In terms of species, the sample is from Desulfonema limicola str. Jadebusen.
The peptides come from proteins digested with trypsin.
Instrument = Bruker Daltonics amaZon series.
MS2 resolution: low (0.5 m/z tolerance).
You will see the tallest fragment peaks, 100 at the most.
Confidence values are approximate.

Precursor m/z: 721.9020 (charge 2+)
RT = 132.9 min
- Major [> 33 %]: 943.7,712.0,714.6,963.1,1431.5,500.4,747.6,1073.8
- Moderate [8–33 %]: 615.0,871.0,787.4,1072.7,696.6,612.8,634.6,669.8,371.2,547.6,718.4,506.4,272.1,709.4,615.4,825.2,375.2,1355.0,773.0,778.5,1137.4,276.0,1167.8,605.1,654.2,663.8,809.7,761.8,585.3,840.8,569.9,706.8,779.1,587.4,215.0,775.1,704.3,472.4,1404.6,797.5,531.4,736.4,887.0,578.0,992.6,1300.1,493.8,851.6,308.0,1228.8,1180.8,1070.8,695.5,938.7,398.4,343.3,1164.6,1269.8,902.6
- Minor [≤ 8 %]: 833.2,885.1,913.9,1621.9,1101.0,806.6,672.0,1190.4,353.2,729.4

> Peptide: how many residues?
Residues: 13.

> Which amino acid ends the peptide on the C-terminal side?
Arginine, R.

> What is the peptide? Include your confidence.
TLGVEPVLQMVTR (prob. 99%)

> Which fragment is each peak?
b2 215.0
b3 272.1
a4 343.3
b4-H2O 353.2
b4 371.2
y3 375.2
a5 or y8^2+ 472.4
b5 500.4
y4 506.4
y11^2+ 615.0
y5 634.6
b7 696.6
y6-H2O 729.4
y6 747.6
b8 809.7
y8 943.7
y9 1072.7
b11 1167.8
y11 1228.8

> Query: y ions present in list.
y3, y4, y5, y6, y8, y9 and y11.

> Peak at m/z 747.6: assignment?
m/z 747.6 represents y6, namely the last 6 residues (LQMVTR), charge 1+.

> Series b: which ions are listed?
b2, b3, b4, b5, b7, b8 and b11.

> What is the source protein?
Methylenetetrahydrofolate reductase (dnl_31820, A0A975B8C6), residues 73 to 85.